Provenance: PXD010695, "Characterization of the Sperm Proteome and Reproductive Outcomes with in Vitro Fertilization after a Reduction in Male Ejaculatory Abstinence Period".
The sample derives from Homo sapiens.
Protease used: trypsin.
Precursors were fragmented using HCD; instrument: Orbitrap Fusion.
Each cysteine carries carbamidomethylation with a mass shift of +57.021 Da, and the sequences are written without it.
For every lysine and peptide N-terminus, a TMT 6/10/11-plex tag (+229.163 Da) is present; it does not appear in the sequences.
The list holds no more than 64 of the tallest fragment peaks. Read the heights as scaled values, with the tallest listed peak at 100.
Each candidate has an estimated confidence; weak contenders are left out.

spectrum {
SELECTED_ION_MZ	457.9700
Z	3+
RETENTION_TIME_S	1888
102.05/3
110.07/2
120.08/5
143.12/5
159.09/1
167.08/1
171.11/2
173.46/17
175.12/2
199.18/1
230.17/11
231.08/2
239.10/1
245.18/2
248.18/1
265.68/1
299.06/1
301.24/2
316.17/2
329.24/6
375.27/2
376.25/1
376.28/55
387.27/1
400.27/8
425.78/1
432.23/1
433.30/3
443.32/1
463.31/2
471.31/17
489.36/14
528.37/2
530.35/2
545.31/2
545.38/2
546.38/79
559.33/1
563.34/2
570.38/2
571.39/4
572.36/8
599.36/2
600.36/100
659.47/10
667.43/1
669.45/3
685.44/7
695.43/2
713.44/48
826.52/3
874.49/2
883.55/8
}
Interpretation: VAAEILGIK (prob. 0.99)
Modifications: only the fixed ones; Monoisotopic mass: 1370.8903 Da; Mass error: -1.5 ppm; Share of listed intensity explained: 84%; Backbone bonds with an ion: 8 of 8; Protein: Ras-related protein Rab-28 (RAB28, P51157); Taxon: Homo sapiens; Neutral mass: 1370.888 Da; Residues the ladder does not order: none
Fragment annotation: imm(E) at 102.05; int(LG-CO) at 143.12; int(LG) at 171.11; tag ion at 230.17; y2++ at 245.18; a1+ at 301.24; b1+ at 329.24; y1+ at 376.28; b2+ at 400.27; a3+ at 443.32; b3+ at 471.31; y2+ at 489.36; y3-H2O+ at 528.37; y3+ at 546.38; a4+ at 572.36; b4+ at 600.36; y4+ at 659.47; a5+ at 685.44; b5-H2O+ at 695.43; b5+ at 713.44; b6+ at 826.52; b7+ at 883.55